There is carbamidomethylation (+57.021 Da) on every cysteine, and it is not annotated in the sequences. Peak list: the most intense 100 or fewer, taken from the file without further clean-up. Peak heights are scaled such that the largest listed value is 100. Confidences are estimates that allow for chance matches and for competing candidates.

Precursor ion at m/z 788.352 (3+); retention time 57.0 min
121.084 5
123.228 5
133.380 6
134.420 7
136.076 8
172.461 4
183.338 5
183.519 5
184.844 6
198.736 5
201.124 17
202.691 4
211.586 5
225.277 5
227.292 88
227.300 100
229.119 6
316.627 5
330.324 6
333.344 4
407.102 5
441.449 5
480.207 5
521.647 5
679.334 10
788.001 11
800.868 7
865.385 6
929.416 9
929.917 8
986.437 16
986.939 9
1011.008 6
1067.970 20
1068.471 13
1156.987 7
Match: DIYNQEEDLRFDSDVGEYR
Confidence in the match: 90%
Modifications: none
Theoretical neutral mass: 2362.0349 Da
Matched intensity: 27%
Bonds covered: 5 of 18
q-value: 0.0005
Species: Homo sapiens
Neutral mass: 2362.034 Da
Assigned peaks: 136.076 [imm. Y], 201.124 [a2], 229.119 [b2], 800.868 [y13++], 865.385 [y14++], 929.416 [y15++], 929.917 [y15++ isotope], 986.437 [y16++], 986.939 [y16++ isotope], 1067.970 [y17++], 1068.471 [y17++ isotope]

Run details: Sample species: Homo sapiens. Protease used: trypsin. Spectra from Orbitrap Exploris 480, fragmentation method HCD.